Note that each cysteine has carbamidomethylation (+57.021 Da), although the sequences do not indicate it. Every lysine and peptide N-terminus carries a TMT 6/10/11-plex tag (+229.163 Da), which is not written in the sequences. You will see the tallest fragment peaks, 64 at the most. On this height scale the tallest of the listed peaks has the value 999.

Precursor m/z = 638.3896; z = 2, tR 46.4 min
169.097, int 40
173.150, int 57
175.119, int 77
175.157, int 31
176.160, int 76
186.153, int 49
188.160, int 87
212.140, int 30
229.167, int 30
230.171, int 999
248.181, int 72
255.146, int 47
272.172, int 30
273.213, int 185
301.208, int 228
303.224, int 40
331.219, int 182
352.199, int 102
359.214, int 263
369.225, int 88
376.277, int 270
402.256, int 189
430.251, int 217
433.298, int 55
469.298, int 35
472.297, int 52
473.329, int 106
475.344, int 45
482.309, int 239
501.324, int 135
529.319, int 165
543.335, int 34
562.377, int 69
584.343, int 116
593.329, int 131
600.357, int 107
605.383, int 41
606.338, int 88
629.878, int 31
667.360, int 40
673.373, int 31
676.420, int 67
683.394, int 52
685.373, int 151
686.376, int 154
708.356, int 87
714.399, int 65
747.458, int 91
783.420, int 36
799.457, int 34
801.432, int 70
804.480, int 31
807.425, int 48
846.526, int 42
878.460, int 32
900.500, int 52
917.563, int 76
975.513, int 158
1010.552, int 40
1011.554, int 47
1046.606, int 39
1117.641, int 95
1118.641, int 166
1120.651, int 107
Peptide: EAVANSVK
Match confidence: 99%
Modifications: only the fixed ones; Formula: C50[13C]8H100N12[15N]2O17; Share of listed intensity explained: 48%; Source protein: 1-phosphatidylinositol 4,5-bisphosphate phosphodiesterase (Plcb4, Q91UZ1); Protein's organism: Mus musculus; Precursor neutral mass: 1274.765 Da; Order taken from the database: none
Ions assigned: 230.171 cleaved tag | 331.219 a1 | 359.214 b1 | 376.277 y1 | 402.256 a2 | 430.251 b2 | 475.344 y2 | 501.324 a3 | 529.319 b3 | 562.377 y3 | 600.357 b4 | 629.878 parent-NH3²⁺ | 676.420 y4 | 714.399 b5 | 747.458 y5 | 783.420 b6-H2O | 801.432 b6 | 846.526 y6 | 900.500 b7 | 917.563 y7
Probably co-isolated: ELAQGATK/2 at m/z 638.39, with 472.297 b2 | 543.335 b3 | 605.383 y4 | 799.457 b6 | 804.480 y6

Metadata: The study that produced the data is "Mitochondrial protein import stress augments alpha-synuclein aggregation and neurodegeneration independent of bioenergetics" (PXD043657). The analysed material came from Mus musculus. Sample conditions: material: spinal cord, Triton X-100 insoluble fraction; extract: 0.5% Triton X-100 insoluble fraction. The proteins had been digested by trypsin. What were the spectra measured on? Orbitrap Fusion Lumos.